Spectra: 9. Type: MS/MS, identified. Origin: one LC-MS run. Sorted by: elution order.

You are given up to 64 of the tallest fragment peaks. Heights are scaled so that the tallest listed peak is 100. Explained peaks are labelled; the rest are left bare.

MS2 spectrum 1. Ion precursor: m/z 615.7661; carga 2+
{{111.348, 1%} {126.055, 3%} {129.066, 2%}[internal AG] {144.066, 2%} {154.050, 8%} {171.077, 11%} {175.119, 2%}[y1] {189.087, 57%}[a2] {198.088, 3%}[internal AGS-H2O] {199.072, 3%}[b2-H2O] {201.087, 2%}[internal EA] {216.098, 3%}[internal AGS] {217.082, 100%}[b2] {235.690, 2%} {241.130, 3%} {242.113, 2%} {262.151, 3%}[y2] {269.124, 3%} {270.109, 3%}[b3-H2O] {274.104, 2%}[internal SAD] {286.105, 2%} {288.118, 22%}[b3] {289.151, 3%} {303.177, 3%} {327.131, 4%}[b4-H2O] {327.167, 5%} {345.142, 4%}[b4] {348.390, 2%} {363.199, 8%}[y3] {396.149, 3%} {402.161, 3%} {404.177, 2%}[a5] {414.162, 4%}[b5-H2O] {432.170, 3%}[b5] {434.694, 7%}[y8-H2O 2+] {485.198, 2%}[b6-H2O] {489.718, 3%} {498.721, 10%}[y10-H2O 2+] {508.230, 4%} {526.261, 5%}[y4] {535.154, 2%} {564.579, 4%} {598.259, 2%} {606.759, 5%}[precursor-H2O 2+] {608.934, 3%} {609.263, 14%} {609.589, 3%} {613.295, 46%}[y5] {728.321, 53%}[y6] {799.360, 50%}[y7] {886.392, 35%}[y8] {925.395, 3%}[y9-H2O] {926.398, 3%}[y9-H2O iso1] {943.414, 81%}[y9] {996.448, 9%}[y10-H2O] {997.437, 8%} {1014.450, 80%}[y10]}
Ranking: {"SEAGSADSYTSR": "secure, 99%"}

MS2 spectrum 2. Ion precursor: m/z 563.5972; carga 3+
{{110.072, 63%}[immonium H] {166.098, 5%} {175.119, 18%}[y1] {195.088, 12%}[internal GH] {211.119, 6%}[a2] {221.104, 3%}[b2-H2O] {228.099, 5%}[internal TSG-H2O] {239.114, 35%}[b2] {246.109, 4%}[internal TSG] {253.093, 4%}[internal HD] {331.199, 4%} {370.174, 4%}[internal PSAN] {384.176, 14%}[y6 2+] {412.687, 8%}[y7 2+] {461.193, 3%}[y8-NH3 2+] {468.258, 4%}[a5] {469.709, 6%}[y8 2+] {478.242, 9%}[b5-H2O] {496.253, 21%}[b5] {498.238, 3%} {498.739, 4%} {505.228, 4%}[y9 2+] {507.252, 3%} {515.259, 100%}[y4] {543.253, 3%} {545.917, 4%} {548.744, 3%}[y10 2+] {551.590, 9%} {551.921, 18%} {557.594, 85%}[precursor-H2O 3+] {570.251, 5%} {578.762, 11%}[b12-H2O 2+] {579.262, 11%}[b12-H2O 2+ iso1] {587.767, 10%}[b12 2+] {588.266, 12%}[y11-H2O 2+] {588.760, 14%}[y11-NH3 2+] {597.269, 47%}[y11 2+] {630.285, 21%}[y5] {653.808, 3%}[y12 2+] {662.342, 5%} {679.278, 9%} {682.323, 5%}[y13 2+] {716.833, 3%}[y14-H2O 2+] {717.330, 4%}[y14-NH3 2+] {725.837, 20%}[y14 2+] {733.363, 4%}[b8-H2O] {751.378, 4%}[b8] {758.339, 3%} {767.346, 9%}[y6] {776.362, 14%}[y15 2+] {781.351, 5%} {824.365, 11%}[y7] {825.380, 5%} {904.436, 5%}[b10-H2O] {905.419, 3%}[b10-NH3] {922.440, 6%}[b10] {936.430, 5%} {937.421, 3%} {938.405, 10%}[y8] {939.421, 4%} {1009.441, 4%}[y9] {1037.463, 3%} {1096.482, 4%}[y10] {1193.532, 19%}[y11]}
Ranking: {"HTSGLPSANGHDPQDR": "secure, 99%"}

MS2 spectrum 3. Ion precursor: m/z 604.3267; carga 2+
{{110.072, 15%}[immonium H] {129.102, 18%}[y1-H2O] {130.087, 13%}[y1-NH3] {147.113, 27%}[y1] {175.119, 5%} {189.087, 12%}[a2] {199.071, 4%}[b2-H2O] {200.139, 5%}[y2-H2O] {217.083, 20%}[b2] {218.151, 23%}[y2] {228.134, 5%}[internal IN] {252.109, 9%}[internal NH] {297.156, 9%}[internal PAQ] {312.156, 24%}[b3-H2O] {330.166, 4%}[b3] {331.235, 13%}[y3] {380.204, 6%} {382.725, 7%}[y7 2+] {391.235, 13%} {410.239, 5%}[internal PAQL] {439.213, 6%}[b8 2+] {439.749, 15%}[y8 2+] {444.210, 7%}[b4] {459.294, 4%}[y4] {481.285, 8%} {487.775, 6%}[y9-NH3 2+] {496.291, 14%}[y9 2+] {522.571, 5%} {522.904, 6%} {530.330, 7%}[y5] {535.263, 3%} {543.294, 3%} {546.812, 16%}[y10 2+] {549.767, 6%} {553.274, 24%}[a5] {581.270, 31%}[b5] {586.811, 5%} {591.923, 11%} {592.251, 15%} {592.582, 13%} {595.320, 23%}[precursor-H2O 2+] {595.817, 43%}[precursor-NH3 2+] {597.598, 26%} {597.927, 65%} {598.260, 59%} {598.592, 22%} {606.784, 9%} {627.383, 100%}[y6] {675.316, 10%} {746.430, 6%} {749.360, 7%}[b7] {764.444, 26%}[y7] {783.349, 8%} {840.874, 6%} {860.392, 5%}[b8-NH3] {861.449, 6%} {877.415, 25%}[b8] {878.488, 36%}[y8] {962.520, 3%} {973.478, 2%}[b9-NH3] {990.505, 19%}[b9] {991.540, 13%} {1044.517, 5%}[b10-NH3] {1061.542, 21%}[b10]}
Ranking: {"DTINHPAQLAK": "secure, 99%"}

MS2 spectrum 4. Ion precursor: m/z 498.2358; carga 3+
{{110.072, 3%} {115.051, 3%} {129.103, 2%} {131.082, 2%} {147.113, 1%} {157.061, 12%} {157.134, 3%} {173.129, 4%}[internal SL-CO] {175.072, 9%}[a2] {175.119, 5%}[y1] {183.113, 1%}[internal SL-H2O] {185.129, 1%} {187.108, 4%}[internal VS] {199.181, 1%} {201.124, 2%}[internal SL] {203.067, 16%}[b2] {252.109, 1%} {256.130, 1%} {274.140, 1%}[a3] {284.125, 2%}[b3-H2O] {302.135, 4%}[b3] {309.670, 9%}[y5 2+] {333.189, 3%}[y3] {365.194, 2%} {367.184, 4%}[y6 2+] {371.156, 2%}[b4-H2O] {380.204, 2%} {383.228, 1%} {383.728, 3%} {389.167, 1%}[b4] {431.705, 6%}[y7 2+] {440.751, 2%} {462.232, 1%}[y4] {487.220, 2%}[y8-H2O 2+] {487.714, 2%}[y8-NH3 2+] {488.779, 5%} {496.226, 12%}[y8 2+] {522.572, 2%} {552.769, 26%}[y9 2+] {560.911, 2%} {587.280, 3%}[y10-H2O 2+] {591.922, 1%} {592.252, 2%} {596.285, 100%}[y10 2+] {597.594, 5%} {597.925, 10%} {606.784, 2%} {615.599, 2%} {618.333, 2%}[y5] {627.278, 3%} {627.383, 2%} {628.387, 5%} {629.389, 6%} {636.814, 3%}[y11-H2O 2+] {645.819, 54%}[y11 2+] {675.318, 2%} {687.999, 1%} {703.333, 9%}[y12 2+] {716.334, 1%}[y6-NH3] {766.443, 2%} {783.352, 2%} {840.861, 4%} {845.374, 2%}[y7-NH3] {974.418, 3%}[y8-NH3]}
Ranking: {"SDVSLEEDRESAR": "secure, 99%"}

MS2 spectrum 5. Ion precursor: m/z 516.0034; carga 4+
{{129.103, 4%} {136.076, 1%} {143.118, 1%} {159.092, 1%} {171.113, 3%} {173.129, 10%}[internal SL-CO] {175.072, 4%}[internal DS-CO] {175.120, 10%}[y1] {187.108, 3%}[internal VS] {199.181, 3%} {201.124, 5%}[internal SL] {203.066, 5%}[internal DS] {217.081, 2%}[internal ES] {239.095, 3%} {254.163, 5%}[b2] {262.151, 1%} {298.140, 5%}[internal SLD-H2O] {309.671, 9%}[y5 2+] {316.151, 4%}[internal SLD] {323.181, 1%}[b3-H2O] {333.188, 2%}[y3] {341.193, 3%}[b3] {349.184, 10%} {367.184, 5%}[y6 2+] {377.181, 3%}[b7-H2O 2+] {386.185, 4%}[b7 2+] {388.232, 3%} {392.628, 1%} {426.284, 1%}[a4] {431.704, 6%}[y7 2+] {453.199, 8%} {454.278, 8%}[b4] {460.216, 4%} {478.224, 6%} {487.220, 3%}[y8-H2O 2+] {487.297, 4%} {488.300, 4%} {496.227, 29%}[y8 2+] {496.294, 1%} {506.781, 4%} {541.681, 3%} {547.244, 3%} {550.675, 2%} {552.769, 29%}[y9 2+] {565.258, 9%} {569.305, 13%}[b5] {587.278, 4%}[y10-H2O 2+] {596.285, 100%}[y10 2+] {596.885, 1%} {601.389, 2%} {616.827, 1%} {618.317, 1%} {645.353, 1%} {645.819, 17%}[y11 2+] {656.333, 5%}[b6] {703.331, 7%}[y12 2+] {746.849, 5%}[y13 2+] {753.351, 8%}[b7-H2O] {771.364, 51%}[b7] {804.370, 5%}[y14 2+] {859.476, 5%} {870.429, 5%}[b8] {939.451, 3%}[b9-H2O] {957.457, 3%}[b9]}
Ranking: {"RPSLDSDVSLEEDRESAR": "secure, 99%"}

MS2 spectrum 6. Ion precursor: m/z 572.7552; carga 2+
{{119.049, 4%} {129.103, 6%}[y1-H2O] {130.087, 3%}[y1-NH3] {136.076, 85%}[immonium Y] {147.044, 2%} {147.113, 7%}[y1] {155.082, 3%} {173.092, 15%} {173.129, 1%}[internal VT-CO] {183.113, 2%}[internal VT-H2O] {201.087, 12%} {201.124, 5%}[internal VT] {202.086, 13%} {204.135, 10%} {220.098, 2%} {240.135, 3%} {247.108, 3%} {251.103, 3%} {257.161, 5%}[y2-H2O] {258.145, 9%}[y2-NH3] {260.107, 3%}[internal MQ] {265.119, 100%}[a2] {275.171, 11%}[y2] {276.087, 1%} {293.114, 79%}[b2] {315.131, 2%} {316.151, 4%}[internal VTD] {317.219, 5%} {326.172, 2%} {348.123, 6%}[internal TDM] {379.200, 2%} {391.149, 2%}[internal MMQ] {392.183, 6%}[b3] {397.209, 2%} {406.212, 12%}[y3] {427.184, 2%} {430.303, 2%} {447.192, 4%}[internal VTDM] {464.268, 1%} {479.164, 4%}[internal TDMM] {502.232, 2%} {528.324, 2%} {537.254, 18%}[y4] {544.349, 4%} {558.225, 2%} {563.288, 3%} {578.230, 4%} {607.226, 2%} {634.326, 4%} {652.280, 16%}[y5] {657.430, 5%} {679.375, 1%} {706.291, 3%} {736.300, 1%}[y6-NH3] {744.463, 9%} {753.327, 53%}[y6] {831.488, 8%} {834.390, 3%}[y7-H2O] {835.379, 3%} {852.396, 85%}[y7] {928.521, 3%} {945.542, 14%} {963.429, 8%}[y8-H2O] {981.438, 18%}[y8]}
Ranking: {"YEVTDMMQK": "secure, 99%"}

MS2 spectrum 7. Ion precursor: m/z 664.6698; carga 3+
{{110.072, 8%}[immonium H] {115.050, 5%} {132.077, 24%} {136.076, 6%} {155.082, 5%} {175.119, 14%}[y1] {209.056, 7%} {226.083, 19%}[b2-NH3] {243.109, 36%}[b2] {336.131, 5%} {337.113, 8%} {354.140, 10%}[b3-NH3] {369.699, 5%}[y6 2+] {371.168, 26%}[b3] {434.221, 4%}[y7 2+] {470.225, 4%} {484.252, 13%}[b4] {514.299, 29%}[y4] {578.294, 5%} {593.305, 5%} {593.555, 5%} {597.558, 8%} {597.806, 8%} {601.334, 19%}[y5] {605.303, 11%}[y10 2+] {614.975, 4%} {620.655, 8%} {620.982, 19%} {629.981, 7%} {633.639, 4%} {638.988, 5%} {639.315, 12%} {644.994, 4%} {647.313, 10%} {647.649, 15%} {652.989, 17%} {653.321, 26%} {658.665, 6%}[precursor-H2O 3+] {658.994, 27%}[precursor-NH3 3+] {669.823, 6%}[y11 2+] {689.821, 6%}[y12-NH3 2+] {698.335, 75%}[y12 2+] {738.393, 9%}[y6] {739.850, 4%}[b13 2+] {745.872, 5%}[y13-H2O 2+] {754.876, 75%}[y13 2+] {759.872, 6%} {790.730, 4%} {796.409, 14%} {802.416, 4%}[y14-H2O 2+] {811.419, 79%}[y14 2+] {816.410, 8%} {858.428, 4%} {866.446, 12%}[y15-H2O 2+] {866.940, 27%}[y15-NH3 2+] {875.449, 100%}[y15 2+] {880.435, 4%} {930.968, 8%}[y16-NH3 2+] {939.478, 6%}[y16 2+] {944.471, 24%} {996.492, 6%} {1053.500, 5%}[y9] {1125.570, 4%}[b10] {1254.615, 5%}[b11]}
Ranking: {"NQQLLGERGEEHSPLER": "secure, 99%"}

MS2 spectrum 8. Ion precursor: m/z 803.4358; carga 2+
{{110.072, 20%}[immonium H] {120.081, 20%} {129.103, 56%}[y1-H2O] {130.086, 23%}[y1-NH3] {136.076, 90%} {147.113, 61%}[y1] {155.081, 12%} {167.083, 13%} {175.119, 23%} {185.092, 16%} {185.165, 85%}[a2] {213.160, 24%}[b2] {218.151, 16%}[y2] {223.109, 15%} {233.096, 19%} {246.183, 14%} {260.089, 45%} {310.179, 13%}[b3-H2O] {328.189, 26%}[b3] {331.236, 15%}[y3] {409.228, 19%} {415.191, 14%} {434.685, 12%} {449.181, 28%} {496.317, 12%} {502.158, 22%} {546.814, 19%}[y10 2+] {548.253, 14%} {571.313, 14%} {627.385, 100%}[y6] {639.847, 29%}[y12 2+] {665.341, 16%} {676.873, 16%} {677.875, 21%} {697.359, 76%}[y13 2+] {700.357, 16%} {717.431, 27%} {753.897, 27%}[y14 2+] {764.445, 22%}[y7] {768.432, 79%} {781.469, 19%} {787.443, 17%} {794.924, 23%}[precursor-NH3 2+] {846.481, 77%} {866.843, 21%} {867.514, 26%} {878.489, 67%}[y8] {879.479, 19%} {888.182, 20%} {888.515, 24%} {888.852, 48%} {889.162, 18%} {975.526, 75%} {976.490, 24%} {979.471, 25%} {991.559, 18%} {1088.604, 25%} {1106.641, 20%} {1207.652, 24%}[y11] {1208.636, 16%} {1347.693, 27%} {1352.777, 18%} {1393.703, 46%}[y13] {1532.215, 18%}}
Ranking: {"VLDADTINHPAQLAK": "secure, 99%"}

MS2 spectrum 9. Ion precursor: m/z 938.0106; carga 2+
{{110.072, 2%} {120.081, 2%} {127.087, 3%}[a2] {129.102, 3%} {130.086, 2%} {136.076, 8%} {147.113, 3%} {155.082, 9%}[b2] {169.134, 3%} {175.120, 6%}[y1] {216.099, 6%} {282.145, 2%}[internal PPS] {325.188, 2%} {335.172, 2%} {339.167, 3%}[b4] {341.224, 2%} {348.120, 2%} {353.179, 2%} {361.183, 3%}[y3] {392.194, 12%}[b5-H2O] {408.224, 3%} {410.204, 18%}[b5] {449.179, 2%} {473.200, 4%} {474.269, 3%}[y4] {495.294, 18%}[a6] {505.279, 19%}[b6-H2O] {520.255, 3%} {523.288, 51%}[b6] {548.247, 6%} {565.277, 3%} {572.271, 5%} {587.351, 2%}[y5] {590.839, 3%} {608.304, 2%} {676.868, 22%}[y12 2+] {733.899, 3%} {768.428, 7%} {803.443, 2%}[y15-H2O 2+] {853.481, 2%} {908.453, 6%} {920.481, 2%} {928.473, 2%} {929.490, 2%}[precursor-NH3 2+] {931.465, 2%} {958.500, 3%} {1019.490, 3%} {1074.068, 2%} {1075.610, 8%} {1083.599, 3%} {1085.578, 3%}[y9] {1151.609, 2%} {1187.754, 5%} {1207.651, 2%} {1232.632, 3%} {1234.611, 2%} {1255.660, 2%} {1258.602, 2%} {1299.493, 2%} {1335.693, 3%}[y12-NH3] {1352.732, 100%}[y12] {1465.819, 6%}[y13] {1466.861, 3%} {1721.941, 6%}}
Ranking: {"GPPSAIPGLQNQQLLGER": "secure, 99%"}

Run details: The sample was sourced from Homo sapiens. Frag. method: HCD.